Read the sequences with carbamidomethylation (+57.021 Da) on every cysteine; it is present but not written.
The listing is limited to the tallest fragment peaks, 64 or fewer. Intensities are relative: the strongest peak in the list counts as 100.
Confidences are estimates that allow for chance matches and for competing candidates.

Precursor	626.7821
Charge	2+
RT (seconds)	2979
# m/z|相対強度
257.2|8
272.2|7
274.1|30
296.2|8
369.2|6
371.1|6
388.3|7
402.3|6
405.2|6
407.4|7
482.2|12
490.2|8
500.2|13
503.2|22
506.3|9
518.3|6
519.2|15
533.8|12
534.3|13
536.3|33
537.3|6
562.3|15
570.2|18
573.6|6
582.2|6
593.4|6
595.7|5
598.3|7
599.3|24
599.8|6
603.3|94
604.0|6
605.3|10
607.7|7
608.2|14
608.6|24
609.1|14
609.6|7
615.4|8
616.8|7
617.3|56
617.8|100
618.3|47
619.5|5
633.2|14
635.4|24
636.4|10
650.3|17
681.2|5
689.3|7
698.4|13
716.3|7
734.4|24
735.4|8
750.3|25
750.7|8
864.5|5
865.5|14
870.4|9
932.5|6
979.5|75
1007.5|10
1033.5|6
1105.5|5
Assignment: LCNDFPTTER - 0.99
Modifications: only the fixed ones | Theoretical neutral mass: 1251.5554 Da | Mass error: -4.6 ppm | Intensity explained: 43% | Bonds covered: 7 of 9 | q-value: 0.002 | Neutral mass: 1251.550 Da
Identified fragments: 274.1 [b2] | 371.1 [b3-NH3] | 405.2 [y3] | 490.2 [y8 2+] | 503.2 [b4] | 506.3 [y4] | 570.2 [y9 2+] | 603.3 [y5] | 617.8 [precursor-H2O 2+] | 633.2 [b5-NH3] | 650.3 [b5] | 750.3 [y6] | 865.5 [y7] | 932.5 [b8-NH3] | 979.5 [y8]

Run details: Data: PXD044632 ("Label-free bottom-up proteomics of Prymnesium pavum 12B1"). The sample material stems from Prymnesium parvum. Experimental condition: strain: 12B1; material: lyophilized cell pellet; extract: tryptic peptides (urea/SDS lysate). Proteins were digested with trypsin. Precursors were fragmented using CID; instrument: Orbitrap Fusion. Fragment tolerance: 0.5 m/z.